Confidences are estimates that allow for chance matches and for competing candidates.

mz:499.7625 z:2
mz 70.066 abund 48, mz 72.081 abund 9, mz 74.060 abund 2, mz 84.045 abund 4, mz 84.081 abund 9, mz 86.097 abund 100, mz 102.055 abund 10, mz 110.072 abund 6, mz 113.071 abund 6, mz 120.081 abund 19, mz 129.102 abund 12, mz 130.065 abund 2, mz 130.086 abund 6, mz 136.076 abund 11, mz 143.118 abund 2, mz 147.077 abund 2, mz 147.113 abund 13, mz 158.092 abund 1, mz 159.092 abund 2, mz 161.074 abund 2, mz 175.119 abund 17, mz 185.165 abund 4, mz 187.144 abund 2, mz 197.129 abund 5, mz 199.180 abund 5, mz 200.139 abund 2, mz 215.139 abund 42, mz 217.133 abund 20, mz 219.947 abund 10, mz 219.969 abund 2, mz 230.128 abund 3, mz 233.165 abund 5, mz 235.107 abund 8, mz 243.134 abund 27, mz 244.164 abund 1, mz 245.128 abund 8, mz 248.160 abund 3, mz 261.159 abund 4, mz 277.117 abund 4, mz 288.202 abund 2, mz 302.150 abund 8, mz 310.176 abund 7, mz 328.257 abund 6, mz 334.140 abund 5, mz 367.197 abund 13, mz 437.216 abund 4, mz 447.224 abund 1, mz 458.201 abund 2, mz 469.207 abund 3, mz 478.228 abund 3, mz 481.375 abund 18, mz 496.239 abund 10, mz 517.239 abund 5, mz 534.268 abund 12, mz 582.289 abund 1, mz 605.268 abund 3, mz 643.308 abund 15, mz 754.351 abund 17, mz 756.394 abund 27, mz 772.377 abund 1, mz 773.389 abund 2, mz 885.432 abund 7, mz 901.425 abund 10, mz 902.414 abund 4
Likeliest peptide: LELFEGYK (prob. 0.99)
Monoisotopic mass: 997.5120 Da
Mass error: -1.6 ppm
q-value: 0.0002
Measured neutral mass: 997.510 Da
Peak identities: 84.045 [immonium E-18], 84.081 [immonium K-17], 86.097 [immonium L/I], 102.055 [immonium E], 120.081 [immonium F], 129.102 [y1-18], 130.086 [y1-17], 136.076 [immonium Y], 147.113 [y1], 215.139 [a2], 233.165 [internal LF-28], 243.134 [b2], 261.159 [internal LF], 277.117 [internal FE], 310.176 [y2], 334.140 [internal FEG], 367.197 [y3], 447.224 [internal LFEG], 478.228 [y4-18], 496.239 [y4], 643.308 [y5], 756.394 [y6], 885.432 [y7]

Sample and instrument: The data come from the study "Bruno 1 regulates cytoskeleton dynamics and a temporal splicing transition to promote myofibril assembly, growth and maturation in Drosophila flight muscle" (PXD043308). Species of origin: Drosophila melanogaster. Experimental condition: material: flight muscle. Cleaved with trypsin. How were the spectra acquired? On Q Exactive HF, using HCD.